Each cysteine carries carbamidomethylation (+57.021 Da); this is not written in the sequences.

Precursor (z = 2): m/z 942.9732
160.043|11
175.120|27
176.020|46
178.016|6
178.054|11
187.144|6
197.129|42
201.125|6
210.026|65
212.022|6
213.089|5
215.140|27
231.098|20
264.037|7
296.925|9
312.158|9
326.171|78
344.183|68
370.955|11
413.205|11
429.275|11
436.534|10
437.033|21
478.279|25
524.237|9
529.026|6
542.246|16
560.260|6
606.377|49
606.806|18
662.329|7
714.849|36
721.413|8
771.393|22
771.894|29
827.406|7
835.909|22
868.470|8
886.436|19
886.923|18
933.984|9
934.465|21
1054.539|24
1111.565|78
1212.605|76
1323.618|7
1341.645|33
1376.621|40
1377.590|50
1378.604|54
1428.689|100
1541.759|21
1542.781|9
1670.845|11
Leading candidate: ITEISETGGEFDKGFVR
Confidence in the match: 0.99
Modifications: none; Molecular formula: C83H129N21O29; Calculated mass: 1883.9265 Da; Mass error: +2.8 ppm; Bond coverage: 13 of 16; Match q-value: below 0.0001; Precursor neutral mass: 1883.932 Da; Order not fixed by the main ion series: G9-E10, G14-V16
Fragment assignments: {"175.12": "y1+", "478.28": "y4+", "606.38": "y5+", "721.41": "y6+", "868.47": "y7+", "1054.54": "y9+", "1111.57": "y10+", "1212.61": "y11+", "606.81": "y11++", "1341.65": "y12+", "1428.69": "y13+", "714.85": "y13++", "1541.76": "y14+", "771.39": "y14++", "835.91": "y15++", "886.44": "y16++", "215.14": "b2+", "344.18": "b3+", "662.33": "y12-H2O++", "827.41": "y15-NH3++", "197.13": "b2-H2O+", "326.17": "b3-H2O+", "187.14": "a2+", "934.47": "precursor-NH3++", "201.13": "int(IS)", "213.09": "int(TE-H2O)", "231.10": "int(TE)", "771.89": "y14++ 13C"}

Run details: Protease used: trypsin. These spectra were measured on Q Exactive.